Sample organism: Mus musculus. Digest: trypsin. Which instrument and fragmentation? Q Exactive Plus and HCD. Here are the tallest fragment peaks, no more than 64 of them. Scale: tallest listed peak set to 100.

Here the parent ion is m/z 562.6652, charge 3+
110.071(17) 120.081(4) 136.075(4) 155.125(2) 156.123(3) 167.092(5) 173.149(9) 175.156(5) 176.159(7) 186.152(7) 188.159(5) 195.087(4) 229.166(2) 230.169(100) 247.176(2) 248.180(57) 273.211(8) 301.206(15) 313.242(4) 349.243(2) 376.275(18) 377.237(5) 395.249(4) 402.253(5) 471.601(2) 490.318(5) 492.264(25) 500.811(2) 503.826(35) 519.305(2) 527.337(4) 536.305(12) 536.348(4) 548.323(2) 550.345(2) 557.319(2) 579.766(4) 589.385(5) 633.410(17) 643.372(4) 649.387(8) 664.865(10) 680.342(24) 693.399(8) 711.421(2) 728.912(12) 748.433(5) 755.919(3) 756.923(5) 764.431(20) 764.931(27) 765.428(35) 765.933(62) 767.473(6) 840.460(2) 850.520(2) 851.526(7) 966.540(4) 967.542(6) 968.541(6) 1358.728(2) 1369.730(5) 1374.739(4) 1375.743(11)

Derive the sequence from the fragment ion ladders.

The precursor ion at m/z 562.6652 carries charge 3+, so its neutral mass is 1684.974 Da.

The y-ion series, read from the C-terminus, with a start of 19.018 (water plus a proton):
y1 376.275: +357.257 = K(+229.16)
y2 536.305: +160.030 = C(+57.02)
y3 649.387: +113.082 = L/I
From the end of the y ladder to the whole peptide (MH+): 1036.59 = a stretch of undetermined residues

b series, read from the N-terminus, beginning at a proton (1.007):
b1 301.206: +300.199 = A with the terminal +229.16
b2 402.253: +101.047 = T
b4 680.342: +278.089 = a gap consistent with D + Y, or F + M, or M + M(+15.99)

From b 680.342, y 649.387 and the neutral mass: 357.26 = K(+229.16)

Sequence with mass gaps: [TMT6plex]-AT[278.089]K[TMT6plex]LC[Carbamidomethyl]K[TMT6plex]. Each L may be isoleucine.

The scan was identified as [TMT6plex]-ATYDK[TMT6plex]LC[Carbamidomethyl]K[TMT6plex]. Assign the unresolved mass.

Gap 278.089 -> YD (278.090)
The whole peptide comes to 1684.979 Da, against 1684.974 measured.

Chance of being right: 0.99
Assignments: 136.075 = imm Y | 230.169 = whole tag | 273.211 = a1 | 301.206 = b1 | 376.275 = y1 | 402.253 = b2 | 503.826 = y4^2 | 519.305 = b5^2 | 536.305 = y2 | 649.387 = y3 | 680.342 = b4 | 693.399 = y7^2